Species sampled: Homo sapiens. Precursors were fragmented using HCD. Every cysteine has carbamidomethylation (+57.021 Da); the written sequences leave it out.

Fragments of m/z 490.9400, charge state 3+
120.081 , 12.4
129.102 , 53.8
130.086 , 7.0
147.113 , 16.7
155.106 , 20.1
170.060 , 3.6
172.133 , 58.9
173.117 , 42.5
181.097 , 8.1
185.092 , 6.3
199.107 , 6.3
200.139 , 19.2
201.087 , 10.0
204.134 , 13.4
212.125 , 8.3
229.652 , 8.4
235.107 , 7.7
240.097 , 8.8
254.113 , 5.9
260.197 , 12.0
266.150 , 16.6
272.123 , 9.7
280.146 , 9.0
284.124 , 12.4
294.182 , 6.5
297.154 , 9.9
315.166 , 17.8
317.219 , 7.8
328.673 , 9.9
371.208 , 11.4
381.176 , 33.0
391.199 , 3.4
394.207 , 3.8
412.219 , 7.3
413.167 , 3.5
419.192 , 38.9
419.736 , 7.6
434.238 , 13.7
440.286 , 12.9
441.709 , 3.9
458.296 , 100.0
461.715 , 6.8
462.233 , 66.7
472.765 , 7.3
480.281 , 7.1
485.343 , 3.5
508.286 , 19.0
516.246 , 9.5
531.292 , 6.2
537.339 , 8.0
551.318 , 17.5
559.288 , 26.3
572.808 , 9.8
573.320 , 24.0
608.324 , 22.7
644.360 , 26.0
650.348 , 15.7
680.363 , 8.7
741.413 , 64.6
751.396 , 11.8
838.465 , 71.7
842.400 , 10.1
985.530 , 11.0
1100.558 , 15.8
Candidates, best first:
1. [Carbamyl]-KAKDFPPADPTIK (fairly high)
PTMs: carbamylation on the N-terminus; Elemental formula: C67H107N17O20; Monoisotopic mass: 1469.7878 Da; Intensity explained: 55%; Cleavages seen: 10 of 12; Observed mass: 1469.798 Da
Fragment matches: imm(F) at 120.081, y1-18 at 129.102, y1-17 at 130.086, y1 at 147.113, y4^2 at 229.652, y2 at 260.197, int. PPA at 266.150, int. PAD at 284.124, int. AKD at 315.166, y7^2 at 371.208, int. PPAD at 381.176, int. KDF at 391.199, y8^2 at 419.736, y4-18 at 440.286, y4 at 458.296, int. AKDF at 462.233, y5 at 573.320, y6 at 644.360, y12^2 at 650.348, y7 at 741.413, y8 at 838.465, y9 at 985.530, y10 at 1100.558